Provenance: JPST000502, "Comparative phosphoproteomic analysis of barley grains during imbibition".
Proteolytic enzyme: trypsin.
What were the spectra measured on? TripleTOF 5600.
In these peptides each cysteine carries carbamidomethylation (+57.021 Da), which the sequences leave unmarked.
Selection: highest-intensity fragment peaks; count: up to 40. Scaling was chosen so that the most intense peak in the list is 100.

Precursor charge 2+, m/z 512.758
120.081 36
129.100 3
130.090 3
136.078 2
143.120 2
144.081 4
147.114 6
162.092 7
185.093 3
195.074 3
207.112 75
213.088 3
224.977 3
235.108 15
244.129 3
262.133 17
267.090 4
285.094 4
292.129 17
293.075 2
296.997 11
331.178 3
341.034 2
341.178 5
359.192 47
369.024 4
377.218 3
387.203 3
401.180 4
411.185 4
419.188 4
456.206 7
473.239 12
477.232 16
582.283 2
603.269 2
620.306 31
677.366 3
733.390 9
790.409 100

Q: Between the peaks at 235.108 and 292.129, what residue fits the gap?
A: The difference is 57.021, which corresponds to glycine (G), residue mass 57.021.

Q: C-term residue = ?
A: K, that is, lysine.

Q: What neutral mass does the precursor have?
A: 1023.501 Da, found by subtracting 1.00728 from the m/z and multiplying the difference by 2.

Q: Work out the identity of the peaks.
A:
m/z 120.08: immonium F
m/z 147.11: y1
m/z 185.09: internal PD-CO
m/z 207.11: a2
m/z 213.09: internal PD
m/z 235.11: b2
m/z 244.13: y2-H2O
m/z 292.13: b3
m/z 341.18: y3-H2O
m/z 359.19: y3
m/z 387.20: b4-H2O
m/z 456.21: y4-NH3
m/z 473.24: y4
m/z 603.27: y5-NH3
m/z 620.31: y5
m/z 733.39: y6
m/z 790.41: y7

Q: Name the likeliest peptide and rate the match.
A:
- SFGLFNPDK [0.99]

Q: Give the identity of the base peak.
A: Ion: y7. m/z: 790.409. Corresponds to the last 7 residues (GLFNPDK), charge 1+.